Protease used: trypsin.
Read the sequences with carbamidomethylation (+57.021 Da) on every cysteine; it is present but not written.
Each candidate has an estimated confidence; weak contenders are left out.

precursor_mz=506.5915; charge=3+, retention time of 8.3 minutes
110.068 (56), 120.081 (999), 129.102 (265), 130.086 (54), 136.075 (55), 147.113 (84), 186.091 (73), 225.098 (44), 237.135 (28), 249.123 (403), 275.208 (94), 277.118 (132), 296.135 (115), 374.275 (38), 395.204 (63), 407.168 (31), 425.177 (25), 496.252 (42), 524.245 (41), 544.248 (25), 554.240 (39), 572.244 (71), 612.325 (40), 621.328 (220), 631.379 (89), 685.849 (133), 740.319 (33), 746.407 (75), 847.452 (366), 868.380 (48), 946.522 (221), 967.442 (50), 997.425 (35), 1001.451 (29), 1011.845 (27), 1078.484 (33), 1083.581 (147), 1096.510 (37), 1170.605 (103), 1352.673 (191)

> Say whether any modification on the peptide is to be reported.
Yes, this peptide carries deamidation on N8.

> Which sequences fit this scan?
1. FEASHVTN(+0.98)EQVKK 98%

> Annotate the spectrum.
Imm-F 120.081
a2 249.123
y7 847.452
y1-H2O 129.102
y8 946.522
y11^2 621.328
y12-H2O 1352.673
y9 1083.581
y12^2 685.849
b2 277.118
ASH internal 296.135
y10 1170.605
y2 275.208
y5 631.379
y1 147.113
y6 746.407
b5 572.244
ASHV internal 395.204
y1-NH3 130.086
SH internal 225.098
y11-H2O^2 612.325
b5-H2O 554.240
y3 374.275
HV internal 237.135
a5 544.248
EASH internal 425.177